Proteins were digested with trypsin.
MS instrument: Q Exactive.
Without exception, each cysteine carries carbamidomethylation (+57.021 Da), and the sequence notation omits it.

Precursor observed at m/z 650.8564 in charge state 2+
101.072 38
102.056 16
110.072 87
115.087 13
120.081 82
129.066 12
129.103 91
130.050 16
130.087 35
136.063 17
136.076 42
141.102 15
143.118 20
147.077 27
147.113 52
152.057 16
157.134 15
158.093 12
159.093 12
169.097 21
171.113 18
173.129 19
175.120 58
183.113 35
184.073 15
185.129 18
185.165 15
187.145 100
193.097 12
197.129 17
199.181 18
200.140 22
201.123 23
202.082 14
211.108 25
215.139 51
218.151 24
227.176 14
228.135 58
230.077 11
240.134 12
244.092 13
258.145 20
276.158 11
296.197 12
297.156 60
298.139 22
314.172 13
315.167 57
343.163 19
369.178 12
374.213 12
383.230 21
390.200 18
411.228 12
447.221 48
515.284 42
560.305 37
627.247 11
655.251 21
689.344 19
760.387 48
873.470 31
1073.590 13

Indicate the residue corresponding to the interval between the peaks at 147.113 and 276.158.
The spacing of 129.045 matches glutamate (E), whose residue mass is 129.043.

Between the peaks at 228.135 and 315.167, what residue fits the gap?
Observed difference: 87.032. Matching residue: serine (S). Residue mass: 87.032.

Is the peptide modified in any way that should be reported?
Negative.

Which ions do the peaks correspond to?
147.113 = y1 +K; 276.158 = y2 +E; 390.200 = y3 +N; 447.221 = y4 +G; 560.305 = y5 +I; 689.344 = y6 +E; 760.387 = y7 +A; 873.470 = y8 +L; 1073.590 = y10 +SL; 228.135 = b2 +LN; 315.167 = b3 +S; 129.103 = y1-H2O; 130.087 = y1-NH3; 258.145 = y2-H2O; 211.108 = b2-NH3; 297.156 = b3-H2O; 298.139 = b3-NH3; 411.228 = b4-NH3; 200.140 = a2; 314.172 = int(LAE); 102.056 = Imm-E

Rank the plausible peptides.
LNSLLAEIGNEK, probability 0.99

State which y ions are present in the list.
y1, y2, y3, y4, y5, y6, y7, y8 and y10.